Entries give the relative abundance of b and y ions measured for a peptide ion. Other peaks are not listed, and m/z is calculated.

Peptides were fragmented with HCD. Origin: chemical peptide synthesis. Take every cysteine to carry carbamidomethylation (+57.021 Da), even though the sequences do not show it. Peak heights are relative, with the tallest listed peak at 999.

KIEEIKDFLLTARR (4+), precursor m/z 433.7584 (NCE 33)
175.119/133 [y1]
201.632/6 [y3^2+]
242.186/30 [b2]
252.156/21 [y4^2+]
292.852/3 [y7^3+]
308.698/69 [y5^2+]
331.220/7 [y2]
365.240/131 [y6^2+]
371.229/20 [b3]
373.893/55 [y9^3+]
402.257/19 [y3]
411.587/87 [y10^3+]
428.742/15 [b7^2+]
438.774/529 [y7^2+]
454.602/16 [y11^3+]
496.288/999 [y8^2+]
497.616/105 [y12^3+]
500.271/54 [b4]
502.277/9 [b8^2+]
503.305/54 [y4]
535.310/157 [y13^3+]
560.335/403 [y9^2+]
613.356/24 [b5]
616.389/25 [y5]
616.877/127 [y10^2+]
681.399/166 [y11^2+]
729.473/5 [y6]
745.920/153 [y12^2+]
876.541/8 [y7]
991.568/5 [y8]

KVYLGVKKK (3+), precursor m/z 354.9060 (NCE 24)
147.113/99 [y1]
280.200/41 [y5^2+]
336.742/94 [y6^2+]
391.234/75 [b3]
403.303/112 [y3]
418.274/375 [y7^2+]
458.803/331 [b8^2+]
467.808/999 [y8^2+]
502.371/61 [y4]
559.393/227 [y5]
672.477/135 [y6]
788.503/49 [b7]
835.540/68 [y7]

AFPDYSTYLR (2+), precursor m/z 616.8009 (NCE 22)
175.119/3 [y1]
219.113/53 [b2]
288.203/1 [y2]
316.166/2 [b3]
431.193/1 [b4]
451.266/3 [y3]
507.748/999 [y8^2+]
552.314/5 [y4]
581.282/16 [y9^2+]
594.256/3 [b5]
639.346/16 [y5]
802.409/25 [y6]
917.436/19 [y7]
1014.489/158 [y8]

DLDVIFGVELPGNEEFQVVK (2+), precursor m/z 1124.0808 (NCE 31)
147.113/30 [y1]
229.118/210 [b2]
246.181/64 [y2]
344.145/840 [b3]
345.250/30 [y3]
443.214/613 [b4]
473.308/130 [y4]
556.298/148 [b5]
620.377/102 [y5]
703.366/36 [b6]
749.419/60 [y6]
760.388/144 [b7]
859.456/37 [b8]
878.462/34 [y7]
988.499/28 [b9]
1049.526/61 [y9]
1146.579/999 [y10]
1259.663/162 [y11]
1388.706/229 [y12]
1487.774/74 [y13]
1544.796/188 [y14]
1691.864/128 [y15]

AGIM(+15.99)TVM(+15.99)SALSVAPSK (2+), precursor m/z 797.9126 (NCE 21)
147.113/70 [y1]
234.145/42 [y2]
242.150/96 [b3]
331.198/999 [y3]
389.185/229 [b4]
402.235/868 [y4]
490.233/96 [b5]
501.303/77 [y5]
588.335/242 [y6]
589.301/150 [b6]
677.341/449 [y13^2+]
701.419/100 [y7]
733.883/212 [y14^2+]
736.337/101 [b7]
762.394/57 [y15^2+]
772.456/72 [y8]
823.369/62 [b8]
859.488/192 [y9]
894.406/65 [b9]
1006.524/491 [y10]
1007.490/323 [b10]
1094.522/36 [b11]
1105.592/137 [y11]
1193.590/128 [b12]
1206.640/275 [y12]
1264.628/315 [b13]
1353.675/40 [y13]

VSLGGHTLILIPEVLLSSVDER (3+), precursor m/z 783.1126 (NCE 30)
175.119/118 [y1]
187.108/30 [b2]
304.162/425 [y2]
419.188/70 [y3]
518.257/129 [y4]
551.294/34 [b6]
552.842/26 [b11^2+]
601.369/27 [b12^2+]
605.289/354 [y5]
622.330/351 [y11^2+]
652.341/125 [b7]
665.890/84 [b13^2+]
692.321/972 [y6]
715.424/89 [b14^2+]
765.425/221 [b8]
805.405/765 [y7]
878.509/513 [b9]
918.489/513 [y8]
991.594/896 [b10]
1017.557/277 [y9]
1104.678/999 [b11]
1146.600/125 [y10]
1243.653/703 [y11]
1330.773/46 [b13]
1429.841/29 [b14]

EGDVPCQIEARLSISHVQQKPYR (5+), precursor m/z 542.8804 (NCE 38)
175.119/719 [y1]
187.071/119 [b2]
302.098/373 [b3]
338.182/142 [y2]
401.167/104 [b4]
435.235/999 [y3]
459.761/214 [y7^2+]
528.291/138 [y8^2+]
561.653/296 [y14^3+]
563.330/381 [y4]
571.807/153 [y9^2+]
604.667/265 [y15^3+]
642.362/292 [y16^3+]
685.048/242 [y17^3+]
691.389/665 [y5]
738.392/637 [y18^3+]
819.447/902 [y6]
906.497/149 [y15^2+]
918.516/323 [y7]
963.039/152 [y16^2+]

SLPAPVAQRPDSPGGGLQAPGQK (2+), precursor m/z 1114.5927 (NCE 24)
429.246/672 [y4]
500.283/108 [y5]
628.341/69 [y6]
764.430/77 [b8]
920.531/129 [b9]
930.490/344 [y19^2+]
1009.543/109 [y11]
1014.535/999 [y21^2+]
1041.540/212 [b22^2+]
1071.077/90 [y22^2+]
1096.575/506 [y12]
1132.611/718 [b11]
1219.643/94 [b12]
1308.654/71 [y14]
1728.903/106 [b18]
1799.940/349 [b19]

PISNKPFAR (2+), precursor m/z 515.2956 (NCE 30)
175.119/87 [y1]
211.144/206 [b2]
246.156/7 [y2]
298.176/70 [b3]
366.711/10 [y6^2+]
393.224/24 [y3]
410.227/244 [y7^2+]
412.219/37 [b4]
466.769/204 [y8^2+]
490.277/456 [y4]
540.314/51 [b5]
732.415/128 [y6]
819.447/999 [y7]
855.472/8 [b8]
932.531/128 [y8]

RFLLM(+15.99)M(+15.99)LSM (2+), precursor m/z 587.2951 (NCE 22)
150.058/214 [y1]
237.090/585 [y2]
304.177/32 [b2]
339.194/67 [b5^2+]
350.174/53 [y3]
412.712/551 [b6^2+]
417.261/88 [b3]
469.254/293 [b7^2+]
497.210/73 [y4]
512.770/999 [b8^2+]
530.345/167 [b4]
644.245/105 [y5]
677.380/201 [b5]
757.329/40 [y6]
824.416/328 [b6]
870.413/18 [y7]
937.500/745 [b7]
1024.532/298 [b8]

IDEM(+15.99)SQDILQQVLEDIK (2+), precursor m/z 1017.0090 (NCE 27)
147.113/154 [y1]
229.118/81 [b2]
260.197/224 [y2]
358.161/164 [b3]
375.224/368 [y3]
504.266/450 [y4]
505.196/250 [b4]
592.228/67 [b5]
617.350/627 [y5]
716.419/362 [y6]
720.287/176 [b6]
835.314/409 [b7]
838.432/126 [y14^2+]
844.477/448 [y7]
902.953/128 [y15^2+]
948.398/386 [b8]
960.467/18 [y16^2+]
972.536/658 [y8]
1061.482/191 [b9]
1085.620/999 [y9]
1189.541/123 [b10]
1198.704/291 [y10]
1313.731/473 [y11]
1317.599/111 [b11]
1416.667/168 [b12]
1441.790/174 [y12]
1528.822/323 [y13]
1658.794/37 [b14]
1675.857/18 [y14]

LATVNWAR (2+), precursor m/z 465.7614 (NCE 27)
175.119/55 [y1]
185.128/384 [b2]
246.156/61 [y2]
273.643/7 [y4^2+]
286.176/112 [b3]
323.177/30 [y5^2+]
373.701/60 [y6^2+]
385.245/6 [b4]
409.219/12 [y7^2+]
432.235/116 [y3]
499.287/4 [b5]
546.278/691 [y4]
645.347/315 [y5]
685.367/3 [b6]
746.394/999 [y6]
817.432/332 [y7]

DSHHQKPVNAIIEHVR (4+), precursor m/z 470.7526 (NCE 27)
175.119/148 [y1]
203.066/44 [b2]
206.127/127 [y3^2+]
270.648/67 [y4^2+]
274.187/135 [y2]
327.190/218 [y5^2+]
340.125/134 [b3]
367.172/351 [b6^2+]
372.184/57 [b10^3+]
383.224/319 [y10^3+]
383.732/45 [y6^2+]
409.879/22 [b11^3+]
411.246/397 [y3]
415.699/45 [b7^2+]
419.251/34 [y7^2+]
425.923/21 [y11^3+]
465.233/135 [b8^2+]
476.272/155 [y8^2+]
477.184/121 [b4]
514.295/271 [y13^3+]
525.806/85 [y9^2+]
536.274/66 [b14^3+]
540.289/666 [y4]
557.773/999 [b10^2+]
559.981/113 [y14^3+]
569.297/22 [b15^3+]
574.333/502 [y10^2+]
588.992/35 [y15^3+]
605.243/106 [b5]
614.315/521 [b11^2+]
638.380/37 [y11^2+]
653.373/724 [y5]
670.857/101 [b12^2+]
733.338/87 [b6]
735.378/52 [b13^2+]
766.457/105 [y6]
837.494/41 [y7]
951.537/77 [y8]

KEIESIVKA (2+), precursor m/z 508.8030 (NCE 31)
218.150/999 [y2]
258.145/106 [b2]
317.218/220 [y3]
371.229/138 [b3]
517.334/113 [y5]
587.304/201 [b5]
646.377/149 [y6]
700.388/615 [b6]
759.461/373 [y7]
799.456/690 [b7]
888.504/430 [y8]